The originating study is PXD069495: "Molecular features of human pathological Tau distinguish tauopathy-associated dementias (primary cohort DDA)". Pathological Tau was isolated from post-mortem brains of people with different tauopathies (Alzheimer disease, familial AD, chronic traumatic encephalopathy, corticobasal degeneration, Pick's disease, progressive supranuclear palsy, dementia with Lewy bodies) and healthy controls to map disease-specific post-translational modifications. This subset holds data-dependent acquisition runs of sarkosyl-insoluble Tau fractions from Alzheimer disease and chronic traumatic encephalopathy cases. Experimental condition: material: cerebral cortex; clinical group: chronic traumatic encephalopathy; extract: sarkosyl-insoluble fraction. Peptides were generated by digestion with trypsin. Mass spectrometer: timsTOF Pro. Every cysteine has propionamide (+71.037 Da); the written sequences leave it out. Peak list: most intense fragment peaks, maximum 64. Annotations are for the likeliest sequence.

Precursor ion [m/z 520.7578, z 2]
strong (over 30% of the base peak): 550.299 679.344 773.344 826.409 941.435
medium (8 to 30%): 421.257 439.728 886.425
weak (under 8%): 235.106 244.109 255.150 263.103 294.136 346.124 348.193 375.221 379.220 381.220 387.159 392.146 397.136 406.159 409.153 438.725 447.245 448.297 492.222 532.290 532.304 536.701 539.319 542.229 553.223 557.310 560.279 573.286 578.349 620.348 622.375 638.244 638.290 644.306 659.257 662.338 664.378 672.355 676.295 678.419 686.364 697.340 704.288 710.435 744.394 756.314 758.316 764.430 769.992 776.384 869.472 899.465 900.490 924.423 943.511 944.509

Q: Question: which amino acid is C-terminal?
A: It is arginine (R).

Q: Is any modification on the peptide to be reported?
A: Modifications to report: none.

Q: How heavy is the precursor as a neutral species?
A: The m/z less the proton mass (1.00728), all multiplied by 2, is 1039.501 Da.

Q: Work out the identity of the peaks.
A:
- 235.106: int DF-CO
- 263.103: int DF
- 392.146: int DFE
- 406.159: int FEE
- 421.257: y3
- 532.290: y4-H2O
- 550.299: y4
- 679.344: y5
- 826.409: y6
- 924.423: y7-NH3
- 941.435: y7

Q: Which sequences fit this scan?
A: VDFEEFVR (99%)

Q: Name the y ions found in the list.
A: y3, y4, y5, y6 and y7.

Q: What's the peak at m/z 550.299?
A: The identity of the m/z 550.299 peak is y4: the last 4 residues (EFVR), charge 1+.

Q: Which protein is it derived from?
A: Calcium-binding protein 1 (CABP1, Q9NZU7), residues 359 to 366 (shared; other genes: 1).

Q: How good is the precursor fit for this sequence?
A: Using the theoretical m/z of 520.7560, one obtains an error of +3.4 ppm.